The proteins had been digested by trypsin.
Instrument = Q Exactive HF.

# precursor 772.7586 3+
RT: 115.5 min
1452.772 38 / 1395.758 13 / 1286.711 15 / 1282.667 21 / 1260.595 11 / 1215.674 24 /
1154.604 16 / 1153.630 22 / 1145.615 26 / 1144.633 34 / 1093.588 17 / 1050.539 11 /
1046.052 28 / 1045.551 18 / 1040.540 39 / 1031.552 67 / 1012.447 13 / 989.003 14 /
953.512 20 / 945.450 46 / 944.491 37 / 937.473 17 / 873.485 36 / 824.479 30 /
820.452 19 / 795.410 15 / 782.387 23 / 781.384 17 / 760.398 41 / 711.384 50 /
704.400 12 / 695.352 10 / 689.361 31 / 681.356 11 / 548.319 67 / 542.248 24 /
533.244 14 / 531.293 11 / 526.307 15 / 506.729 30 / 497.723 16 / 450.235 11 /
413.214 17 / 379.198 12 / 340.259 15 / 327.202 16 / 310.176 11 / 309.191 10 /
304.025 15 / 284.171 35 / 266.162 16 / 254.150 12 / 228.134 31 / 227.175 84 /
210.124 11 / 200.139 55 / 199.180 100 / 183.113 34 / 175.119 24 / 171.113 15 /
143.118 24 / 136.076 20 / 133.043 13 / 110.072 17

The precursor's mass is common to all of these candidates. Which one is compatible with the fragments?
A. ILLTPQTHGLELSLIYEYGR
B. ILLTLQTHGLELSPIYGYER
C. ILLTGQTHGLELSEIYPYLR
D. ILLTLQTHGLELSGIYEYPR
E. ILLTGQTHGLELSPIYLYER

C: ILLTGQTHGLELSEIYPYLR. In terms of matched b and y ions, the counts are 5 for A, 5 for B, 14 for C, 5 for D and 12 for E.

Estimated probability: 99%
Fragment annotation: y1 (175.119), y4 (548.319), y5 (711.384), y7 (953.512), y8 (1040.540), y9 (1153.630), y10 (1282.667), y11 (1395.758), y12 (1452.772), y13++ (795.410), y17++ (989.003), y18++ (1045.551), b2 (227.175), b3 (340.259), y4-NH3 (531.293), y19-NH3++ (1093.588), a2 (199.180), int. GL-CO (143.118), int. GL (171.113), imm(H) (110.072), imm(Y) (136.076), y18++ isotope (1046.052)
Another precursor seems to contribute: QVVC[+57.0215]AAGDGATAALSAIAYLEHK/3 at m/z 772.73, with b2 (228.134), y2 (284.171), b3 (327.202), y3 (413.214), y5 (689.361), y6 (760.398), y7 (873.485), y9 (1031.552), y10 (1144.633), y11 (1215.674), y12 (1286.711)